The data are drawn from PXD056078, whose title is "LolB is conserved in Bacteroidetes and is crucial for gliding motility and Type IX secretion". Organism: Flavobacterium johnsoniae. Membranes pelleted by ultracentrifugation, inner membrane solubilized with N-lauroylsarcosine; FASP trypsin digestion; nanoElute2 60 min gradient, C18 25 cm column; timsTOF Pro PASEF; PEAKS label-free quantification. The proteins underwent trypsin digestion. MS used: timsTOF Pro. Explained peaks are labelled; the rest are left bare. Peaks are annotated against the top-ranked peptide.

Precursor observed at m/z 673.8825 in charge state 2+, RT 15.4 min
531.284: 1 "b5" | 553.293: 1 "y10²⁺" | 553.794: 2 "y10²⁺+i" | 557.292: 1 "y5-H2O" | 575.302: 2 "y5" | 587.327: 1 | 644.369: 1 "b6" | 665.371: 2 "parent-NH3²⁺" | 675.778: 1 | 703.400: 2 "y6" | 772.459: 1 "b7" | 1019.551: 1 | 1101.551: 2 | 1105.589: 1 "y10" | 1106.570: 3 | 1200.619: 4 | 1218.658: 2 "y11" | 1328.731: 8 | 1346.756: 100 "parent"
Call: KLSSDLKAEEVK (high, 90%)
Intensity explained: 85%
Bonds covered: 5 of 11
Protein: Corrinoid adenosyltransferase (BKM63_01070, A0A1J7CW48)
Position in protein: 173-184
Organism: Flavobacterium johnsoniae
Observed mass: 1345.750 Da